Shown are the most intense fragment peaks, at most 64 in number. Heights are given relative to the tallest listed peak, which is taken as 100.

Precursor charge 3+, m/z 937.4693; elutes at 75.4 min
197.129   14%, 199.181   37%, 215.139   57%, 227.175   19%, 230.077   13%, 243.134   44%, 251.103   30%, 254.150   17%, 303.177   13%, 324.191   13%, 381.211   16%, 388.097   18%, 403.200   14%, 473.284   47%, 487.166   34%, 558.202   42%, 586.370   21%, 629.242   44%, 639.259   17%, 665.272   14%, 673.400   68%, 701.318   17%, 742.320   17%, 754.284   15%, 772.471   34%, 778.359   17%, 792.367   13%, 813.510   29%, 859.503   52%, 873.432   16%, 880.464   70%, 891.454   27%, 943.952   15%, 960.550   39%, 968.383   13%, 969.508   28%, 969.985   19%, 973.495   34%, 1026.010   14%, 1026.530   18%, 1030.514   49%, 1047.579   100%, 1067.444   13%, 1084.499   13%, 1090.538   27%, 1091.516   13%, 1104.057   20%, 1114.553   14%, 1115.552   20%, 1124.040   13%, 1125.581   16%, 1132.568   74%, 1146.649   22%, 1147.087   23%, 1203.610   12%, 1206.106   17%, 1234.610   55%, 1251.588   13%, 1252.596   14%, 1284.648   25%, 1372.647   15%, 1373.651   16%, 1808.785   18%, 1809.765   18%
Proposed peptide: IISYEDAVSQLNDDTVSTSVSLGLQR
Probability: 90%
Elemental formula: C119H196N32O46
Calculated mass: 2809.3981 Da
Mass error: -4.3 ppm
Cleavages seen: 12 of 25
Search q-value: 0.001
From protein: Peptidase M16C associated domain-containing protein (PSYICH_LOCUS8755, A0A9P0CYU9)
Location: 602-627
Species: Psylliodes chrysocephalus
Order not fixed by the main ion series: S3-A7, S9-T15, G23-L24, Q25-R26
Labelled peaks: [(199.181, "a2"), (227.175, "b2"), (303.177, "y2"), (473.284, "y4"), (586.370, "y5"), (673.400, "y6"), (772.471, "y7"), (792.367, "b7"), (859.503, "y8"), (873.432, "b8-H2O"), (891.454, "b8"), (960.550, "y9"), (1047.579, "y10"), (1146.649, "y11")]

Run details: organism=Psylliodes chrysocephalus. Recorded for this sample: material: whole body, adult females (pool of 4). Proteolysis was carried out with trypsin. Instrument = Q Exactive; fragmentation = HCD.